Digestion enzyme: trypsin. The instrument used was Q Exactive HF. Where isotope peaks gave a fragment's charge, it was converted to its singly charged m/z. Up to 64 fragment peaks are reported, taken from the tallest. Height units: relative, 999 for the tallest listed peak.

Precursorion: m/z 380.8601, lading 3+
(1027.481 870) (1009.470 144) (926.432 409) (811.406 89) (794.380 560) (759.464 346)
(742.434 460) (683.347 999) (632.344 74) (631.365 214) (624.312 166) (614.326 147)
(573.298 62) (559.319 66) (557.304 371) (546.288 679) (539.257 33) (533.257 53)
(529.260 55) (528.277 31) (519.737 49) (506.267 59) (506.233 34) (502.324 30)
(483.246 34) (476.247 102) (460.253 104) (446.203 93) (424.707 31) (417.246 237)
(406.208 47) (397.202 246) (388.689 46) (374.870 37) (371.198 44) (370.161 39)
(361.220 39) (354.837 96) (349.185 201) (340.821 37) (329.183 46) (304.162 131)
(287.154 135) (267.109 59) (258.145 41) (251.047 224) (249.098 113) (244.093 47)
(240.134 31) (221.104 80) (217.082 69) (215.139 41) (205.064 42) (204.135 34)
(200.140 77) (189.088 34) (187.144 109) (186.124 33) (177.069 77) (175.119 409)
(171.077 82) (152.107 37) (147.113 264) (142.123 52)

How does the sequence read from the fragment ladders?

The precursor appears at m/z 380.8601 with charge 3+; its neutral mass is 1139.558 Da.

The y series is read from the C-terminus and starts from water plus a proton (19.018):
y1 175.119: +156.101 = R
y2 304.162: +129.043 = E
y3 417.246: +113.084 = L/I
y4 546.288: +129.042 = E
y5 683.347: +137.059 = H
y6 811.406: +128.059 = Q
y7 926.432: +115.026 = D
y8 1027.481: +101.049 = T
From the final y ion to the full peptide (MH+): 113.08 = L/I

The peptide that matches is LTDQHEIER, with a calculated mass of 1139.557 Da. These steps cannot tell L from I.

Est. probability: 0.99
Labelled peaks: 175.119 -> y1, 187.144 -> a2, 189.088 -> internal TD-CO, 215.139 -> b2, 217.082 -> internal TD, 244.093 -> internal DQ, 249.098 -> internal HE-H2O, 267.109 -> internal HE, 304.162 -> y2, 397.202 -> y6-H2O²⁺, 406.208 -> y6²⁺, 417.246 -> y3, 528.277 -> y4-H2O, 529.260 -> y4-NH3, 546.288 -> y4, 683.347 -> y5, 794.380 -> y6-NH3, 811.406 -> y6, 926.432 -> y7, 1009.470 -> y8-H2O, 1027.481 -> y8